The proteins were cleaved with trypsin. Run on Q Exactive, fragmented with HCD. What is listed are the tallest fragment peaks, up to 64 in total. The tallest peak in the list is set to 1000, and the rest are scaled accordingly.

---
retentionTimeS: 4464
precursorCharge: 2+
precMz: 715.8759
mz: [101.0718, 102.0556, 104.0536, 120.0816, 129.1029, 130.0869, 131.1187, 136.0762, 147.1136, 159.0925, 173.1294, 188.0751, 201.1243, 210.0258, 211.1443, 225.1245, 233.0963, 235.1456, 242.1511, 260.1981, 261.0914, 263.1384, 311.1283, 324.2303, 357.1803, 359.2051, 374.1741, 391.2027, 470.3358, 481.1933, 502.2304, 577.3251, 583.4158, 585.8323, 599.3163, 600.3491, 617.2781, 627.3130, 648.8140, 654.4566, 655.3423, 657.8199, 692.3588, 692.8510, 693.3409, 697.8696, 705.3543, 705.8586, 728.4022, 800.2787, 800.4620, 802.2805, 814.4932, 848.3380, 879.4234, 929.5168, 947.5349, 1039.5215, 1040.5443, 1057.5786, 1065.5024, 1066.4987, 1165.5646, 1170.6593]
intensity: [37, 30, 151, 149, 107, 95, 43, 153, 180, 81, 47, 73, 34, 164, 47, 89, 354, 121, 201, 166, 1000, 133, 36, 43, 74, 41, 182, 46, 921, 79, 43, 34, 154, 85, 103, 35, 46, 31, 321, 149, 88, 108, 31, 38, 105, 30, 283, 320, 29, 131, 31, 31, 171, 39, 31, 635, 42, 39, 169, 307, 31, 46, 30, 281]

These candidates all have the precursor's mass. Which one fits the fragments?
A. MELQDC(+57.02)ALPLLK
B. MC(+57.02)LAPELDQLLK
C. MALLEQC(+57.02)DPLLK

(A)

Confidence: high, 99%
Ion assignments: 147.11 y1; 260.20 y2; 470.34 y4; 583.42 y5; 654.46 y6; 814.49 y7; 929.52 y8; 1057.58 y9; 1170.66 y10; 585.83 y10++; 261.09 b2; 374.17 b3; 502.23 b4; 848.34 b7; 129.10 y1-H2O; 130.09 y1-NH3; 1040.54 y9-NH3; 577.33 y10-NH3++; 233.10 a2; 211.14 int(LP); 242.15 int(LQ); 324.23 int(LPL); 357.18 int(LQD); 101.07 imm Q; 102.06 imm E; 104.05 imm M